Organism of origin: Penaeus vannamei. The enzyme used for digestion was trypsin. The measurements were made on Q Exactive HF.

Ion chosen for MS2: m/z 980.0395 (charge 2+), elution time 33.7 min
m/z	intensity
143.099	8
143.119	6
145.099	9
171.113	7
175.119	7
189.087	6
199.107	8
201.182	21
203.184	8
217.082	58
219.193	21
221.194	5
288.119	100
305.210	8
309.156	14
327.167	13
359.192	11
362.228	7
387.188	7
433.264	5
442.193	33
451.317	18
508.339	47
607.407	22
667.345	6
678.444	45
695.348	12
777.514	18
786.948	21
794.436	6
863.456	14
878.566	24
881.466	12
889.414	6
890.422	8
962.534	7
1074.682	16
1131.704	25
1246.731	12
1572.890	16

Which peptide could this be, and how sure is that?
- SEAVPTQDGPVTVAVGK(itraq8) (confidence 99%)

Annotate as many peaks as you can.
{"int. AV-CO": 143.119, "int. AV": 171.113, "a2+": 189.087, "int. PT": 199.107, "b2+": 217.082, "b3+": 288.119, "int. PTQ-H2O": 309.156, "int. PTQ": 327.167, "a4+": 359.192, "b4+": 387.188, "int. PTQD": 442.193, "y1+": 451.317, "y2+": 508.339, "y3+": 607.407, "y4+": 678.444, "y5+": 777.514, "y13++": 786.948, "y6+": 878.566, "y8+": 1074.682, "y9+": 1131.704, "y10+": 1246.731, "y13+": 1572.890}

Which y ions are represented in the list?
y1, y2, y3, y4, y5, y6, y8, y9, y10 and y13.

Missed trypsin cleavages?
There are none.

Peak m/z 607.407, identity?
The ion observed at m/z 607.407 is y3+. It represents the last 3 residues (VGK), charge 1+.